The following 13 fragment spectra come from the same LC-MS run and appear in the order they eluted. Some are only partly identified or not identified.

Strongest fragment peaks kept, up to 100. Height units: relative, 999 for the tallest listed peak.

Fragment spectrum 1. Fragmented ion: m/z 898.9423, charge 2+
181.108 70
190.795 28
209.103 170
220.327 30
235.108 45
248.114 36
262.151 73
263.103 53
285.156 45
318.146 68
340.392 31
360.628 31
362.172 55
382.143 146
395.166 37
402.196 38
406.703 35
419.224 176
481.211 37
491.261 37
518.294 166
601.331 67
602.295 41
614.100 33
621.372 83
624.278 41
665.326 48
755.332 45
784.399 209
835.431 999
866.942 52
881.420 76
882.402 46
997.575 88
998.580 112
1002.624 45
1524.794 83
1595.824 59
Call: HAGEEM[Oxidation]QPGALLAAAGTR isolated at M+1 - 60%
Peak annotations: 181.108 (a2), 209.103 (b2), 248.114 (b3-18), 395.166 (b4), 997.575 (y11), 998.580 (y11 iso1)

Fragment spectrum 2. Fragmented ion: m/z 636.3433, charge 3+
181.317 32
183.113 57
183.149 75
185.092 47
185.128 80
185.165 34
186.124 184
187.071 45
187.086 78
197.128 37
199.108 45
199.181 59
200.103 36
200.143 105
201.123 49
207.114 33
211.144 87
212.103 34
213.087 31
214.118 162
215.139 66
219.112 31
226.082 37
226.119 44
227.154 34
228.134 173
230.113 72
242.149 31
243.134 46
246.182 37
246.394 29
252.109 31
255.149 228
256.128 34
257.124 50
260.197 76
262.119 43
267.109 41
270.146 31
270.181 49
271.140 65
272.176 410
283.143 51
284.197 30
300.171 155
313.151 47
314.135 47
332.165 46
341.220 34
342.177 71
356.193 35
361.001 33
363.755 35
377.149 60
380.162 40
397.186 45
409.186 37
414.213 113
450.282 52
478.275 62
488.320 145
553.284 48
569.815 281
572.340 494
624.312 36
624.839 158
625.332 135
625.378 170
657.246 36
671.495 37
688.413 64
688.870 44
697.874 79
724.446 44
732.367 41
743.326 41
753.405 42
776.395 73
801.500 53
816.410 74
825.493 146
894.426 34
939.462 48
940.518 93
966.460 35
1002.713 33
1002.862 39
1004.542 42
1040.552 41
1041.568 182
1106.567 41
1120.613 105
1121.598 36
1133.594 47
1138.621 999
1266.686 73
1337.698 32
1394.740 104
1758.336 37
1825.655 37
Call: WLNVGAQPTDTVHSLIR - 99%
Peak annotations: 183.113 (internal-TV-18), 186.124 (internal-NV-28), 199.108 (internal-PT), 200.103 (internal-AQ), 201.123 (internal-TV), 214.118 (internal-NV), 226.119 (internal-QP), 228.134 (internal-LN), 257.124 (internal-GAQ), 271.140 (internal-NVG), 272.176 (a2), 300.171 (b2), 314.135 (internal-PTD), 342.177 (internal-NVGA), 356.193 (internal-VGAQ), 397.186 (b3-17), 414.213 (b3), 488.320 (y4), 569.815 (y10(2+)), 624.312 (b6-17), 624.839 (y11-18(2+)), 625.332 (y11-17(2+)), 625.378 (y5), 688.870 (y13-18(2+)), 697.874 (y13(2+)), 724.446 (y6), 825.493 (y7), 940.518 (y8), 1041.568 (y9), 1120.613 (y10-18), 1121.598 (y10-17), 1138.621 (y10), 1266.686 (y11), 1394.740 (y13)

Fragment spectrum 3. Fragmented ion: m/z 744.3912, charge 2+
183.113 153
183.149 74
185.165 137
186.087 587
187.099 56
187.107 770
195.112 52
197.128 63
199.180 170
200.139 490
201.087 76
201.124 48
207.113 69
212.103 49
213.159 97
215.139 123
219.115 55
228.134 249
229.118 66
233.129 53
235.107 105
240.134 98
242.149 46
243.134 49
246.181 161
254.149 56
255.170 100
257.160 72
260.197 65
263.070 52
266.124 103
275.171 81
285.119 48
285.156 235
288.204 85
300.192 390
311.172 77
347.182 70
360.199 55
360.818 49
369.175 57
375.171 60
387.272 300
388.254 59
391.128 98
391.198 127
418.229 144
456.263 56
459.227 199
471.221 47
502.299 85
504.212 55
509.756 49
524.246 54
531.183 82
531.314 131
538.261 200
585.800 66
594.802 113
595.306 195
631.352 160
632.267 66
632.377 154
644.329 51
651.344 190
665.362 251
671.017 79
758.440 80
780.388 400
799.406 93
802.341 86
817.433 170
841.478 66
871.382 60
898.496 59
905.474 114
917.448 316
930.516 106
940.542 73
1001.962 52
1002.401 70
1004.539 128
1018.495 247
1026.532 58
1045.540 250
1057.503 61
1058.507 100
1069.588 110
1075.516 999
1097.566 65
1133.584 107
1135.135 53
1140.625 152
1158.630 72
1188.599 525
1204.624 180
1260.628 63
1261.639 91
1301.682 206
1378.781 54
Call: SVIIGTHDYDLVR - 90%
Peak annotations: 185.165 (internal-VI-28), 187.107 (b2), 201.124 (internal-DL-28), 213.159 (internal-VI), 229.118 (internal-DL), 257.160 (y2-17), 300.192 (b3), 387.272 (y3), 459.227 (y7(2+)), 502.299 (y4), 509.756 (y8(2+)), 531.183 (internal-HDYD), 538.261 (y9(2+)), 585.800 (y10-18(2+)), 594.802 (y10(2+)), 651.344 (y11(2+)), 665.362 (y5), 780.388 (y6), 917.448 (y7), 1018.495 (y8), 1057.503 (y9-18), 1075.516 (y9), 1188.599 (y10), 1301.682 (y11)

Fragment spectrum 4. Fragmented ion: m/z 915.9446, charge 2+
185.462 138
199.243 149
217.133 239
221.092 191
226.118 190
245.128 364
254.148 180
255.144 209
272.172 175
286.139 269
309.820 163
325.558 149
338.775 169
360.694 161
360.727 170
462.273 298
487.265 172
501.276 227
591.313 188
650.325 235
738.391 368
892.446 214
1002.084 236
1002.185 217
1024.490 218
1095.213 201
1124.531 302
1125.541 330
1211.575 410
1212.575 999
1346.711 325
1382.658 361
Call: YGLDGLSTMIEYGASPR isolated at M+1 - 90%
Peak annotations: 221.092 (b2), 255.144 (y2-17), 272.172 (y2), 286.139 (internal-GLD), 487.265 (y5), 650.325 (y6), 892.446 (y8), 1124.531 (y10), 1125.541 (y10 iso1), 1211.575 (y11), 1212.575 (y11 iso1)

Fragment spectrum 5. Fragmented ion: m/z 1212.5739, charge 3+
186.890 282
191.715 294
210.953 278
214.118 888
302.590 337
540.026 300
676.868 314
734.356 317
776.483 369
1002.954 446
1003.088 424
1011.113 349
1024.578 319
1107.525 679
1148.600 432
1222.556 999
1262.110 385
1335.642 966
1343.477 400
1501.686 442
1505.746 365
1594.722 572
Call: VNFSGQFFDAHSYGVDKETGIIDMNKVEEMAR isolated at M+1 - 60%
Peak annotations: 214.118 (b2), 734.356 (y6), 1107.525 (y9), 1222.556 (y10), 1335.642 (y11), 1501.686 (y26(2+)), 1505.746 (y13)

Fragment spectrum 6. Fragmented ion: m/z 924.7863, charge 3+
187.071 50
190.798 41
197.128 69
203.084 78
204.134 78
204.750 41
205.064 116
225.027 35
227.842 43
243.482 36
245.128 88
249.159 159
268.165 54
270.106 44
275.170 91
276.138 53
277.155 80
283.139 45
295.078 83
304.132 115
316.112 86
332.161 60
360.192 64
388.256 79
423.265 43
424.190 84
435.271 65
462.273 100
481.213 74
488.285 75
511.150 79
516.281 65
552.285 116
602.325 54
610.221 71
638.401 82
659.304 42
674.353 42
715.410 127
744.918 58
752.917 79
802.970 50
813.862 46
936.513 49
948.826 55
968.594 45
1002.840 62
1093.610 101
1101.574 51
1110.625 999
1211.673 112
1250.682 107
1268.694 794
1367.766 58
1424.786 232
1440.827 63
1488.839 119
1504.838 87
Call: MM[Dioxidation]SEVIDAEVM[Oxidation]PGIQGGPLMHIIAGK - 25%; or M[Dioxidation]MSEVIDAEVM[Oxidation]PGIQGGPLMHIIAGK - 15%
Localization is not certain.
Peak annotations (first sequence): 204.134 (y2), 275.170 (y3), 295.078 (b2), 388.256 (y4), 511.150 (b4), 610.221 (b5), 638.401 (y6), 744.918 (y15(2+)), 1093.610 (y11), 1488.839 (y15)

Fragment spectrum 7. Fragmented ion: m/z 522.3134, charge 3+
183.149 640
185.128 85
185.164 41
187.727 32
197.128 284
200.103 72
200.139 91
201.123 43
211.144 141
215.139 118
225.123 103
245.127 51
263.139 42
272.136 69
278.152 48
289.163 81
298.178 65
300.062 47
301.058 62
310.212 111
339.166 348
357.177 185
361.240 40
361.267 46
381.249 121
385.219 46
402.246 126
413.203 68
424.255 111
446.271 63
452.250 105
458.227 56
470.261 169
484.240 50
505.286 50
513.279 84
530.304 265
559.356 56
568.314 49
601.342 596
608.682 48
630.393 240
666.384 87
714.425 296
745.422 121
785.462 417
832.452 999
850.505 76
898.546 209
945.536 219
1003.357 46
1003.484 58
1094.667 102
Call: ELNIPVIALAQLNR isolated at M+1 - 99%
Peak annotations: 183.149 (internal-IP-28), 185.128 (internal-IA), 197.128 (internal-PV), 200.103 (internal-AQ), 211.144 (internal-IP), 215.139 (a2), 225.123 (b2-18), 272.136 (y2-17), 289.163 (y2), 310.212 (internal-IPV), 339.166 (b3-18), 357.177 (b3), 381.249 (internal-PVIA), 385.219 (y3-17), 402.246 (y3), 424.255 (internal-NIPV), 452.250 (b4-18), 470.261 (b4), 513.279 (y4-17), 530.304 (y4), 601.342 (y5), 666.384 (b6), 714.425 (y6), 785.462 (y7), 850.505 (b8), 898.546 (y8), 1094.667 (y10)

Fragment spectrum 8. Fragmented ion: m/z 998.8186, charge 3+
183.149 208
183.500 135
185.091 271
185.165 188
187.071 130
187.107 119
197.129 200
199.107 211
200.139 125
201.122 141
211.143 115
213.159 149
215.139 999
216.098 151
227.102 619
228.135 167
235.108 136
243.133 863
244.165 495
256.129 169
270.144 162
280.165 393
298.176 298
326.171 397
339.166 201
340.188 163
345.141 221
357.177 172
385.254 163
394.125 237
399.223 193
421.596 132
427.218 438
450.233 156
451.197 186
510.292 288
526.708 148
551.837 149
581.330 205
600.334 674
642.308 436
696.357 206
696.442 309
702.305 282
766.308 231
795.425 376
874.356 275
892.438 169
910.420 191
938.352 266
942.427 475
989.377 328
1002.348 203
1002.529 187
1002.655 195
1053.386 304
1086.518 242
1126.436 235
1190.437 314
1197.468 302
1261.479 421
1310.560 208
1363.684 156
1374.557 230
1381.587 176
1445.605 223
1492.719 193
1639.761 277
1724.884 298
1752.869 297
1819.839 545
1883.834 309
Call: EILPSLESGAIPEVLALAHDGDAEDM[Oxidation]ER isolated at M+1 - 90%
Peak annotations: 215.139 (a2), 216.098 (internal-SGA), 243.133 (b2), 280.165 (internal-LPS-18), 298.176 (internal-LPS), 326.171 (internal-PEV), 340.188 (internal-IPE), 345.141 (internal-ESGA), 427.218 (internal-PSLE), 451.197 (y3), 510.292 (internal-PEVLA), 702.305 (y6-64), 766.308 (y6), 874.356 (y8-64), 938.352 (y8), 942.427 (y17(2+)), 989.377 (y9-64), 1053.386 (y9), 1126.436 (y10-64), 1190.437 (y10), 1261.479 (y11), 1310.560 (y12-64), 1374.557 (y12), 1445.605 (y13), 1819.839 (y17-64), 1883.834 (y17)

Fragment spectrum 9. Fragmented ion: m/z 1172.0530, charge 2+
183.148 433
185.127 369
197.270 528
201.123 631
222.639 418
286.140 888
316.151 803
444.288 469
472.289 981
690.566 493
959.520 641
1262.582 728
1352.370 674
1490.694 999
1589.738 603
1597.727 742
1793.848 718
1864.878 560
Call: TVDYAGFVDLVEEHQVNSWL and a sodium ion in place of a proton (+21.982 Da), position not fixed by the fragments - 40%
Peak annotations: 201.123 (b2), 316.151 (b3), 1262.582 (y10), 1490.694 (y12), 1589.738 (y13), 1597.727 (b14), 1793.848 (y15), 1864.878 (y16)

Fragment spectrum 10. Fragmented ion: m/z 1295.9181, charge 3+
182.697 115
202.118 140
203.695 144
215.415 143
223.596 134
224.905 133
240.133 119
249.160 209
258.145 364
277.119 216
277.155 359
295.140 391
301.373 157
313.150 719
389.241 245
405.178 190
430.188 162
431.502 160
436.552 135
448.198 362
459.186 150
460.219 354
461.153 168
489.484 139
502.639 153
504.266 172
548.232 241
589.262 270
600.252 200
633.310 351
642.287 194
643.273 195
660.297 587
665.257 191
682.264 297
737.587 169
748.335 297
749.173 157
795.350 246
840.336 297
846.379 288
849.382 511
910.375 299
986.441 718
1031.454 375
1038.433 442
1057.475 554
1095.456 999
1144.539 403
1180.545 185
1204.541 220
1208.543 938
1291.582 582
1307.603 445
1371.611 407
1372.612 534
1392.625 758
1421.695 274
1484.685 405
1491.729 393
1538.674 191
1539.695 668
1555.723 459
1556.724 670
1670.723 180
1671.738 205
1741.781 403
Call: YFHSM[Oxidation]LDQGIYLAPSQFEAMFTSFAHTDEDLEK isolated at M+1 - 90%; or YFHSM[Oxidation]LDQGIYLAPSQ[Deamidated]FEAMFTSFAHTDEDLEK - 5%
Deamidation and a 13C precursor both add about 1 Da.
Peak annotations (first sequence): 249.160 (internal-IY-28), 258.145 (y2-18), 277.119 (internal-FE), 277.155 (internal-IY), 295.140 (internal-PSQ-18), 313.150 (internal-PSQ), 389.241 (y3), 405.178 (internal-QFE), 430.188 (b3-18), 448.198 (b3), 460.219 (internal-PSQF), 461.153 (internal-TDED), 504.266 (y4), 548.232 (b9(2+)), 589.262 (internal-PSQFE), 633.310 (y5), 660.297 (internal-PSQFEA), 682.264 (b5), 748.335 (y6), 795.350 (b6), 846.379 (b7-64), 849.382 (y7), 910.375 (b7), 986.441 (y8), 1031.454 (b9-64), 1038.433 (b8), 1057.475 (y9), 1095.456 (b9), 1144.539 (b10-64), 1180.545 (a10), 1204.541 (y10), 1208.543 (b10), 1291.582 (y11), 1307.603 (b11-64), 1371.611 (b11), 1372.612 (b11 iso1), 1392.625 (y12), 1484.685 (b12), 1491.729 (b13-64), 1539.695 (y13), 1555.723 (b13), 1556.724 (b13 iso1), 1670.723 (y14), 1671.738 (y14 iso1), 1741.781 (y15)

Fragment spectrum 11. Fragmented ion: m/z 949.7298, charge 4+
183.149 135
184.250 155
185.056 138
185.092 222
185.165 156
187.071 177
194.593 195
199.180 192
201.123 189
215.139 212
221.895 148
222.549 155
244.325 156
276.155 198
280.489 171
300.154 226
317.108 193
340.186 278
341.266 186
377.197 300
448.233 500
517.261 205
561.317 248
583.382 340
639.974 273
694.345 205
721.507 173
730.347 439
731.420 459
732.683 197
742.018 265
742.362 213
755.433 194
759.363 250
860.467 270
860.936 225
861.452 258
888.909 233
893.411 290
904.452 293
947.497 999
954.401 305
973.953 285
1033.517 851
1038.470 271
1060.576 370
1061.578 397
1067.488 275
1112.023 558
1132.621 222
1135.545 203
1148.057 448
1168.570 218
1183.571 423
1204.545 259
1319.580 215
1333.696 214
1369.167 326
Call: AKDEDAGTLHHYVGLLSVGGSDAAVEAALSEGLLAAMR isolated at M+1 - 90%
Peak annotations: 300.154 (internal-AVE), 317.108 (internal-GGSD), 377.197 (y3), 448.233 (y4), 561.317 (y5), 731.420 (y7), 860.467 (y8), 860.936 (b16(2+)), 904.452 (b17(2+)), 947.497 (y9), 1038.470 (b10), 1060.576 (y10), 1061.578 (y10 iso1), 1112.023 (b22(2+))

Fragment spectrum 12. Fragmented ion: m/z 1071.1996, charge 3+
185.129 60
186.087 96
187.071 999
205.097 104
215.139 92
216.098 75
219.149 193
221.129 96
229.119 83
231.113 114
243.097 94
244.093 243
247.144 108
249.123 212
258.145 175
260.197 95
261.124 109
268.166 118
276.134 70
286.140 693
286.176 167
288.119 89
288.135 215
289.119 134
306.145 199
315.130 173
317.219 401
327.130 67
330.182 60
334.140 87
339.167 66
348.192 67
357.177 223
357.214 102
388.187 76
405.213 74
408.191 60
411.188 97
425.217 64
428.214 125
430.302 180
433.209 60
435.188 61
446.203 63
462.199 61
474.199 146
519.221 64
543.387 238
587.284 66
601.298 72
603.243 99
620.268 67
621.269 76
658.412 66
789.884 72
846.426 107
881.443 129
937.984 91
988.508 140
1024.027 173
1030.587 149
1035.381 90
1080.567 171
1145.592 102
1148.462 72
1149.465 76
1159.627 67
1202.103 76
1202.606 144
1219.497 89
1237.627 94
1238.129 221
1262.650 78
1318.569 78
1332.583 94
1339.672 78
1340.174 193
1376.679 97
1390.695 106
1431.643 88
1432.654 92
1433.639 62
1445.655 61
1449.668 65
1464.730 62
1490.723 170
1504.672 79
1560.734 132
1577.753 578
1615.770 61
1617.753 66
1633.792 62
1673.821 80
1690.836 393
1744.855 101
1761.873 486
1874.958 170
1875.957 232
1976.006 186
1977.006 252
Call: GFPPTVSAAYLGTLN[Deamidated]NSDSTWQAAGSTAALLK isolated at M+1 - 15%; or GFPPTVSAAYLGTLNN[Deamidated]SDSTWQAAGSTAALLK isolated at M+1 - 15%
Peak annotations (first sequence): 205.097 (b2), 260.197 (y2), 1030.587 (y11), 1262.650 (b13), 1673.821 (b17-18)

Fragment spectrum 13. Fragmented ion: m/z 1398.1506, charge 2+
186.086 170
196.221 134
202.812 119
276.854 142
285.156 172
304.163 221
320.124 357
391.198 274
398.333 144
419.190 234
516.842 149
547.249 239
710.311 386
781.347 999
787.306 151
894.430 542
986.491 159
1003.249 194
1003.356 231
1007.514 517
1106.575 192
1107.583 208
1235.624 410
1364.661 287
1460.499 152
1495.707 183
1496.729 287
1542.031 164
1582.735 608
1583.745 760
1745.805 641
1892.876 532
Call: FGDVGQGQLFYSMEEVIIAYNEER isolated at M+1 - 70%; or FGDVGQGQ[Deamidated]LFYSMEEVIIAYNEER - 15%; or FGDVGQ[Deamidated]GQLFYSMEEVIIAYNEER - 10%
Deamidation and a 13C precursor both add about 1 Da.
Peak annotations (first sequence): 186.086 (internal-GQ), 285.156 (internal-VGQ), 304.163 (y2), 320.124 (b3), 391.198 (a4), 419.190 (b4), 547.249 (y4), 710.311 (y5), 781.347 (y6), 894.430 (y7), 1007.514 (y8), 1106.575 (y9), 1107.583 (y9 iso1), 1235.624 (y10), 1364.661 (y11), 1495.707 (y12), 1582.735 (y13), 1583.745 (y13 iso1), 1745.805 (y14), 1892.876 (y15)

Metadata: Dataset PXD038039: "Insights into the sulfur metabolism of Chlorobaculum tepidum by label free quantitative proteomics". In terms of species, the sample is from Chlorobaculum tepidum TLS. Recorded for this sample: material: whole cell lysate; time: 20 hours post incubation. Enzymatic digestion was performed using trypsin. Precursor fragmentation: HCD.